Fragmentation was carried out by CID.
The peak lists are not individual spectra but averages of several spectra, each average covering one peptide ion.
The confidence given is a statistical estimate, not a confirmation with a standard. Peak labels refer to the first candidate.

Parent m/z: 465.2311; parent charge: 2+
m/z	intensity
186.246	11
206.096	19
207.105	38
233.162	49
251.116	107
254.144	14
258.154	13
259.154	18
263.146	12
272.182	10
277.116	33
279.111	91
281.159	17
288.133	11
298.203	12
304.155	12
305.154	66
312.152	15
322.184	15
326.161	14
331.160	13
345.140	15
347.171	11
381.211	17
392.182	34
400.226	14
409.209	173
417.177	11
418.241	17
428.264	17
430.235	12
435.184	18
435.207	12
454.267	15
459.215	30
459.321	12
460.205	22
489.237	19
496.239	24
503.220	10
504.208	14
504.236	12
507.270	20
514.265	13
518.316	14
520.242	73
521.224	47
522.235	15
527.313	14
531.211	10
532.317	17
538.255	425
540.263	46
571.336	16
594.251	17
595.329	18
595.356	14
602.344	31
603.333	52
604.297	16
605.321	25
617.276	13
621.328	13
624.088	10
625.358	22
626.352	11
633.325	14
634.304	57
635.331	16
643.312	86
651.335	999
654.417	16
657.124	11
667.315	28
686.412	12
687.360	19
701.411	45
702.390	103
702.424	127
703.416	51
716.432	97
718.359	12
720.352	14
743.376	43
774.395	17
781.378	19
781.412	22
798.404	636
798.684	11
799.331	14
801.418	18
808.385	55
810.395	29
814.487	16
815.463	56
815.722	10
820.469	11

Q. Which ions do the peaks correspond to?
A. 322.184 (y2 +FR); 409.209 (y3 +S); 538.255 (y4 +E); 651.335 (y5 +I); 326.161 (y5^2); 798.404 (y6 +F); 279.111 (b2 +MF); 521.224 (b4 +IE); 305.154 (y2-NH3); 392.182 (y3-NH3); 520.242 (y4-H2O); 633.325 (y5-H2O); 634.304 (y5-NH3); 781.378 (y6-NH3); 503.220 (b4-H2O); 251.116 (a2); 522.235 (b4+i)

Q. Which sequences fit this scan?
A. MFIESFR (0.99)

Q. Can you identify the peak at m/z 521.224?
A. The peak at m/z 521.224 is the ion b4, which here means the first 4 residues (MFIE), charge 1+.